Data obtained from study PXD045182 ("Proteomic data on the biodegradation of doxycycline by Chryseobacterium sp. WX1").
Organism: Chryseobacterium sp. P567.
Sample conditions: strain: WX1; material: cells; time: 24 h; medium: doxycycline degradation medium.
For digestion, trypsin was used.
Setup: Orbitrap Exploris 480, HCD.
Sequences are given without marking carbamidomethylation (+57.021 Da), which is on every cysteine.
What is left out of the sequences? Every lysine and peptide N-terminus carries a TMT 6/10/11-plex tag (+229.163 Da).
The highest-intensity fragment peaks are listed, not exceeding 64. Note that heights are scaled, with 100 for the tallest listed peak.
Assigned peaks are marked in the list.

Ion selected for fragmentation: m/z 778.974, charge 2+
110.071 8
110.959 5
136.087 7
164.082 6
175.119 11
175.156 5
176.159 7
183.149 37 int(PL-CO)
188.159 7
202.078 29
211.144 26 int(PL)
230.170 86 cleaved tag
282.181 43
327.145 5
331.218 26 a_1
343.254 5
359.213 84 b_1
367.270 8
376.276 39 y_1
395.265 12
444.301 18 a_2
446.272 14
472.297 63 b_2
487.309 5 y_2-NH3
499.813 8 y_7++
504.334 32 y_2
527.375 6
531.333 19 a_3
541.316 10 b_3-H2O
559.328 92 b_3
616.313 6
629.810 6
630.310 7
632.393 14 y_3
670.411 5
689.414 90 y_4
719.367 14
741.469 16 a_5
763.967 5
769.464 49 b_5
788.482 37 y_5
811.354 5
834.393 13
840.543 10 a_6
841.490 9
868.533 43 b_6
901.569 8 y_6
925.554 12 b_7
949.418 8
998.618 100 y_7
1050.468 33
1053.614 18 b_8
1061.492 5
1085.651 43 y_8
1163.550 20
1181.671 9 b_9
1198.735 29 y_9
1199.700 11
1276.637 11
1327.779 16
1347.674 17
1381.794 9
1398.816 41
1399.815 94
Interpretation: ELSPLVGQQK
Confidence: 0.99
Modifications: only the fixed ones | Elemental formula: C64[13C]8H123N15[15N]2O20 | Theoretical neutral mass: 1555.9339 Da | Explained intensity: 67% | Observed mass: 1555.933 Da